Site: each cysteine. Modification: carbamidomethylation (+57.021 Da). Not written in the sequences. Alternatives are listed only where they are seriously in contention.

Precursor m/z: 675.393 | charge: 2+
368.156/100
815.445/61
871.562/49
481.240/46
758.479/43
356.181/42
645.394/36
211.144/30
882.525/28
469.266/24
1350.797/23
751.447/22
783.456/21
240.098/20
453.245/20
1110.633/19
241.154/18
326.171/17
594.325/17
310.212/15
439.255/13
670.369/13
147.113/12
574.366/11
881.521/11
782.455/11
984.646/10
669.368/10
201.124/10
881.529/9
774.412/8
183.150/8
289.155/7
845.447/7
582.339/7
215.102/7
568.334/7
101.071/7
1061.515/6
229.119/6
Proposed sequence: [+27.9949]-IVDIVLSHQGIK
P(correct): 85%
Next best: none
Modified residues: formylation on the N-terminus
Formula: C61H104N16O18
Monoisotopic mass: 1348.7715 Da
Backbone bonds with an ion: 7 of 11
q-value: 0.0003
Precursor neutral mass: 1348.771 Da
Annotation:
m/z 147.113: y1+ +K
m/z 582.339: y5+
m/z 669.368: y6+ +S
m/z 782.455: y7+ +L
m/z 881.521: y8+ +V
m/z 241.154: b2+ +[+27.9949]-IV
m/z 356.181: b3+ +D
m/z 469.266: b4+ +I
m/z 568.334: b5+ +V
m/z 101.071: imm(Q)

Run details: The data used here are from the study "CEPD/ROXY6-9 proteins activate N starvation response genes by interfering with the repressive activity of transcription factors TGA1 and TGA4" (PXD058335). Organism: Arabidopsis thaliana. Roots labeled with 150 µM biotin for 1 h; streptavidin bead enrichment of biotinylated proteins, SDS-PAGE in-gel trypsin digest, C18 StageTip cleanup; nanoLC-MS/MS on Q Exactive HF, DDA top10 HCD. Enzyme used for proteolysis: trypsin. Source instrument: Q Exactive HF. Processing: isotope clusters collapsed and converted to charge 1; other peaks left as measured.